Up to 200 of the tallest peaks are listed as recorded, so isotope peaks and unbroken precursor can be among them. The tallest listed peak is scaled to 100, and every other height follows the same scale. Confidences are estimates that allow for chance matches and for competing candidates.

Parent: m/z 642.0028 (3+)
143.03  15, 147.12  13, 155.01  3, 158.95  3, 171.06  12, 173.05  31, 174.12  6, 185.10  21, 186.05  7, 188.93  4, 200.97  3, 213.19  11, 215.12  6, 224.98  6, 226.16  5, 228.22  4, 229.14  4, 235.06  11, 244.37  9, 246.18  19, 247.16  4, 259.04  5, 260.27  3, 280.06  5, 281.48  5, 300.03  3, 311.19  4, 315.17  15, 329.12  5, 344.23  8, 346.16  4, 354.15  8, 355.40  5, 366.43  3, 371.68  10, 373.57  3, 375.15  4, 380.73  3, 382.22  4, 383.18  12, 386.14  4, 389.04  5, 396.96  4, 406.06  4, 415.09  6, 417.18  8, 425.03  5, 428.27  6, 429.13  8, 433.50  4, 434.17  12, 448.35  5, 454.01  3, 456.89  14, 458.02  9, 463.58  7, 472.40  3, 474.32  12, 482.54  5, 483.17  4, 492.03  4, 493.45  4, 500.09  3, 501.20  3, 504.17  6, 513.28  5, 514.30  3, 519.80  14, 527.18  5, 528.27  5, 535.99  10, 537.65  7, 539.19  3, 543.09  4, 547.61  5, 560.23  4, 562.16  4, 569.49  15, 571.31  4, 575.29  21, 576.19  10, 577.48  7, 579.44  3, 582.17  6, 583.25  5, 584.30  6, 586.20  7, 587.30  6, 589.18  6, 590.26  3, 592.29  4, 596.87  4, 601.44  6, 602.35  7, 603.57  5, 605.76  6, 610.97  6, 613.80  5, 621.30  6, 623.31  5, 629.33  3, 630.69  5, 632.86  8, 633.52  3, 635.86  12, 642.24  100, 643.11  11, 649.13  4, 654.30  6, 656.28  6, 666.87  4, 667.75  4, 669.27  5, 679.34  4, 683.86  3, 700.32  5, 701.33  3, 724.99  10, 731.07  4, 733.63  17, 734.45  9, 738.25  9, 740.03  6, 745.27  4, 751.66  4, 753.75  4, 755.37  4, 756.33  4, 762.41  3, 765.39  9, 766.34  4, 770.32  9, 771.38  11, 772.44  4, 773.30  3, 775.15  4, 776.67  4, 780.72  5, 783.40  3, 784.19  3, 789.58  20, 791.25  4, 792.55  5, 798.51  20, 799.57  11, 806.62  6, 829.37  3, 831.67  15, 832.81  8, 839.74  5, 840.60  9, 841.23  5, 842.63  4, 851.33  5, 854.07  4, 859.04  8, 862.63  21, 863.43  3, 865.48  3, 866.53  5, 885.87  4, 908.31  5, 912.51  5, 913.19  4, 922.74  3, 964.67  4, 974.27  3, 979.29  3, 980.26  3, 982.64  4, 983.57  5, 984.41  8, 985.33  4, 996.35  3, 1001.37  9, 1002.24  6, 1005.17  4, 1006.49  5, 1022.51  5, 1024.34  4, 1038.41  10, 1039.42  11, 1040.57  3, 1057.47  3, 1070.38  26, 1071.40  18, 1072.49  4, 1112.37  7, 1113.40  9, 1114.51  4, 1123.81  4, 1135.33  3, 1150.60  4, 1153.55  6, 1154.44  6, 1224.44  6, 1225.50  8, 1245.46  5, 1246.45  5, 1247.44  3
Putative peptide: SLKEELAN[Deamidated]GDTYKVEVK, probable
Elemental formula: C84H138N20O31 | Mass error: +1.5 ppm | Matched intensity: 16% | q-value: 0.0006 | Source protein: Copper amine oxidase domain protein (HMPREF0389_01225, D6GSY8) | Location: 309-325 | Order not shown by the fragments: S1-L2, E5-L6
Peak assignments: 173.05 is a2; 862.63 is y15^2; 798.51 is y14^2; 246.18 is y2; 733.63 is y13^2; 519.80 is y9^2; 147.12 is y1; 474.32 is y4; 771.38 is b7; 1038.41 is y9; 765.39 is y6; 577.48 is y10^2; 602.35 is y5; 1153.55 is y10; 329.12 is b3; 700.32 is b6; 866.53 is y7; 375.15 is y3; 772.44 is b7 isotope; 766.34 is y6 isotope; 472.40 is b9^2

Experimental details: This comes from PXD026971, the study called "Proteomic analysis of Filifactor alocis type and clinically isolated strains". Biological source: Filifactor alocis. The sample: material: cells; medium: fastidious anaerobe agar; time: 3 days; extract: tryptic digest (PreOmics iST). The enzyme used for digestion was trypsin. Setup: Orbitrap Fusion, HCD. MS2 resolution: low (0.5 m/z tolerance).